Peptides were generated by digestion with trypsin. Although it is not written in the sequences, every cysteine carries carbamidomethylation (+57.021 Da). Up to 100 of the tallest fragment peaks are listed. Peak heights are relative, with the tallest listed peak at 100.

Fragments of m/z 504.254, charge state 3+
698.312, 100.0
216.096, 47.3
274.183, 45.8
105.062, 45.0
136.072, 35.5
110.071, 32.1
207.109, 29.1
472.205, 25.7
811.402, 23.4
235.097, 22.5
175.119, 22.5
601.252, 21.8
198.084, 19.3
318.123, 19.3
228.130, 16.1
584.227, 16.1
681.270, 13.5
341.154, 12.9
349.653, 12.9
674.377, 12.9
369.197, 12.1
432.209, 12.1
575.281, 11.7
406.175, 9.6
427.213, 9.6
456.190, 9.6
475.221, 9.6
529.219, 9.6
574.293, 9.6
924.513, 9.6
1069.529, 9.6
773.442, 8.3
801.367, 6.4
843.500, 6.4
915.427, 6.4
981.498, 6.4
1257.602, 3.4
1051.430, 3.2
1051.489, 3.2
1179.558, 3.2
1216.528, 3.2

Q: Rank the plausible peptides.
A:
1. SQVQSGILPEHCR, probability 99%

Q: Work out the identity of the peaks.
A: 110.071 -> imm(H); 175.119 -> y_1; 198.084 -> b_2-H2O; 216.096 -> b_2; 228.130 -> int QV; 318.123 -> y_2-NH3; 341.154 -> y_5-NH3++; 349.653 -> y_5++; 472.205 -> y_3; 584.227 -> y_4-NH3; 601.252 -> y_4; 681.270 -> y_5-NH3; 698.312 -> y_5; 811.402 -> y_6; 981.498 -> y_8; 1051.489 -> y_9-NH3; 1179.558 -> y_10-NH3

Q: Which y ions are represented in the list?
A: y1, y3, y4, y5, y6 and y8.

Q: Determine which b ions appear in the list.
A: b2.